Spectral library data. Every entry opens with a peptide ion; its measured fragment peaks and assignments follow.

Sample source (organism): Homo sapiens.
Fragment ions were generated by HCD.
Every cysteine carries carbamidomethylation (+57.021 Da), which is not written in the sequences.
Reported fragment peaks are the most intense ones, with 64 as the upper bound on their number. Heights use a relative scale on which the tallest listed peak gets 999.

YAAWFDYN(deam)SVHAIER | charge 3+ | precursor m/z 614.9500
(110.07,53) H immonium
(119.05,36)
(119.90,24)
(120.08,159) F immonium
(129.10,33)
(132.08,79)
(136.07,47)
(136.08,999) Y immonium
(145.94,27)
(159.08,89)
(159.09,334) W immonium
(175.12,174) y1
(183.11,32)
(187.07,69)
(187.09,175)
(187.11,28)
(190.43,30)
(197.13,58)
(207.11,859) a2
(215.14,31)
(226.12,37)
(230.13,79) internal AW-28
(235.11,667) b2
(244.09,53)
(251.10,37)
(258.12,307) internal AW
(263.10,71) internal FD
(263.14,226)
(289.14,59)
(304.16,51) y2
(306.15,166) b3
(313.17,161) y5^2+
(327.13,216)
(355.20,42)
(356.20,81)
(383.19,196)
(417.25,67) y3
(429.24,159)
(432.16,55)
(440.22,46)
(463.74,209) y8^2+
(488.29,157) y4
(501.31,54)
(515.26,49)
(545.28,224) y9^2+
(592.74,41)
(602.78,87) y10^2+
(603.29,59)
(625.34,249) y5
(655.30,51)
(671.42,238)
(676.32,257) y11^2+
(724.41,74) y6
(742.46,403)
(760.85,72) y12-17^2+
(805.94,152)
(811.44,357) y7
(855.53,59)
(926.47,483) y8
(1089.53,162) y9
(1204.57,237) y10
(1351.65,70)
(1431.14,65)
Match confidence: 90%

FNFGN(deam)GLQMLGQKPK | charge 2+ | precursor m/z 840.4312
(120.08,670) F immonium
(129.10,199) y1-18
(147.11,77) y1
(175.12,68)
(217.10,191)
(226.15,111) y2-18
(234.12,193) a2
(240.13,46)
(244.17,503) y2
(245.09,171) b2-17
(262.12,999) b2
(299.17,85) internal GLQ
(364.16,56)
(372.26,154) y3
(409.19,116) b3
(430.21,60) internal GLQM
(449.18,51) b4-17
(550.32,179) y10^2+
(557.34,451) y5
(558.34,73)
(581.23,47) b5
(607.83,131) y11^2+
(636.34,172) y12^2+
(636.84,192) y12^2+ iso1
(643.39,87)
(664.84,95)
(670.42,199) y6
(686.37,47)
(701.37,53)
(709.88,260) y13^2+
(710.38,263) y13^2+ iso1
(726.90,116)
(734.32,56) b7-17
(766.89,107) y14^2+
(777.42,53)
(786.49,101)
(801.46,273) y7
(811.93,58)
(820.93,80)
(823.42,46)
(831.43,52) p-18^2+
(831.92,78) p-17^2+
(864.46,120)
(864.95,86)
(898.96,85)
(907.97,285)
(912.50,98) y8-17
(929.52,195) y8
(965.02,48)
(1006.57,143)
(1019.53,46)
(1028.52,57)
(1042.60,144) y9
(1099.62,352) y10
(1101.62,57)
(1154.57,61)
(1155.57,98)
(1179.65,58)
(1198.62,46)
(1214.66,289) y11
(1254.65,75) y12-17
(1271.67,444) y12
(1303.66,157)
(1418.74,211) y13
Match confidence: 99%

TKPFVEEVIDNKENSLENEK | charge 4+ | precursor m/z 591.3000
(120.08,322) F immonium
(129.10,693) y1-18
(130.09,98) y1-17
(136.08,462)
(143.12,139)
(147.11,220) y1
(169.13,135)
(171.11,99)
(173.13,109) internal SL-28
(175.07,126)
(185.17,133)
(197.13,103)
(201.13,198) internal SL
(203.07,107)
(217.14,154) internal PF-28
(229.12,171) internal VE
(230.15,194) b2
(233.17,141)
(245.13,200) internal PF
(261.16,135)
(273.18,99)
(344.20,147) internal PFV
(350.99,323)
(390.20,192) y3
(416.22,107) b7^2+
(456.23,150)
(473.24,198) internal PFVE
(481.72,179) y8^2+
(501.24,154) y4-18
(519.25,172) y4
(533.73,99)
(545.78,99) y9^2+
(571.27,113)
(573.35,105) b5
(579.79,367)
(594.29,120) y10-17^2+
(601.33,119)
(602.29,246) internal PFVEE
(602.80,442) y10^2+
(632.33,99) y5
(651.80,220) y11-17^2+
(660.31,847) y11^2+
(701.38,499)
(707.38,120)
(708.34,180) y12-17^2+
(716.86,999) y12^2+
(719.37,139) y6
(732.27,469)
(734.32,98)
(750.92,126)
(756.91,199)
(766.39,310) y13^2+
(801.45,400)
(813.41,114) b7-18
(822.41,124)
(830.91,204) y14^2+
(831.43,513) b7
(833.41,205) y7
(836.96,109)
(849.35,179)
(930.50,164) b8
(962.45,698) y8
(1072.57,120)
(1090.52,102)
Match confidence: 90%

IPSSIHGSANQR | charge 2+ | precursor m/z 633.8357
(110.07,31) H immonium
(175.12,64) y1
(183.15,64) a2
(185.09,35) internal PS
(187.55,12)
(202.12,14)
(211.15,32) b2
(243.06,13)
(254.11,87) internal PSS-18
(272.13,68) internal PSS
(280.17,27) b3-18
(298.18,25) b3
(303.18,18) y2
(338.19,15)
(339.20,18)
(357.21,73)
(367.20,117) b4-18
(385.19,302) y7^2+
(442.23,20)
(446.37,14)
(470.30,36) a5
(473.77,16)
(480.28,32) b5-18
(485.25,105) y9^2+
(485.75,19)
(498.29,27) b5
(519.76,66) y10-18^2+
(522.27,54) internal PSSIH
(528.76,134) y10^2+
(568.29,83) y11-18^2+
(575.29,66) y5
(577.29,999) y11^2+
(607.35,20)
(615.30,71)
(624.83,170) p-18^2+
(769.37,647) y7
(882.46,33) y8
(969.49,67) y9
(1056.53,245) y10
(1153.57,36) y11
(1154.58,65)
(1312.36,23)
Match confidence: 99%